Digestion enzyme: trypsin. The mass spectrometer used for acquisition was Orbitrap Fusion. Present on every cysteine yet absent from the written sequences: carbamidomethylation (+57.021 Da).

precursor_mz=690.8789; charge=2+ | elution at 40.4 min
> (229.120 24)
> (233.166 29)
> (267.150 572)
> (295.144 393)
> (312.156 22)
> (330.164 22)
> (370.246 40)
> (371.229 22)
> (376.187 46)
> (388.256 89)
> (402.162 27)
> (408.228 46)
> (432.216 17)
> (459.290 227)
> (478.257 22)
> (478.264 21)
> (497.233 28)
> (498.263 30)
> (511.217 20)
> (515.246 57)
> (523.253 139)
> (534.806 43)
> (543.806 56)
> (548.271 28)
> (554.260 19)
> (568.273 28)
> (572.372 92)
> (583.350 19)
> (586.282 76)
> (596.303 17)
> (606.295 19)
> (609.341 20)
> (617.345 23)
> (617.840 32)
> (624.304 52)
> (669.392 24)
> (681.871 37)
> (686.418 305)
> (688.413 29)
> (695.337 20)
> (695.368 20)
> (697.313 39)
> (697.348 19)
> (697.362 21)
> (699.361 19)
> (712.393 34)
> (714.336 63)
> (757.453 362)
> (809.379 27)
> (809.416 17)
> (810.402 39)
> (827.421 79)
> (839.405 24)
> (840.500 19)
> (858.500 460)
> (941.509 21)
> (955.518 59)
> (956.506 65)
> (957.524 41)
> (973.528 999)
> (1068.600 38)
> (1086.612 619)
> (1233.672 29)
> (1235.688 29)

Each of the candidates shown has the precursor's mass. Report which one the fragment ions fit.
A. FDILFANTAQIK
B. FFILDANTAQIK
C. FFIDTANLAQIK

Option C, FFIDTANLAQIK.

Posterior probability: 0.99
What each peak is: [(267.150, "a2"), (295.144, "b2"), (312.156, "int. IDT-18"), (330.164, "int. IDT"), (370.246, "y3-18"), (371.229, "y3-17"), (376.187, "int. FID"), (388.256, "y3"), (402.162, "int. DTAN"), (408.228, "b3"), (459.290, "y4"), (478.264, "y9-18(2+)"), (523.253, "b4"), (534.806, "y10-18(2+)"), (543.806, "y10(2+)"), (572.372, "y5"), (596.303, "a5"), (606.295, "b5-18"), (617.345, "y11(2+)"), (624.304, "b5"), (669.392, "y6-17"), (681.871, "p-18(2+)"), (686.418, "y6"), (695.337, "b6"), (757.453, "y7"), (809.379, "b7"), (840.500, "y8-18"), (858.500, "y8"), (955.518, "y9-18"), (956.506, "y9-17"), (973.528, "y9"), (1068.600, "y10-18"), (1086.612, "y10"), (1233.672, "y11")]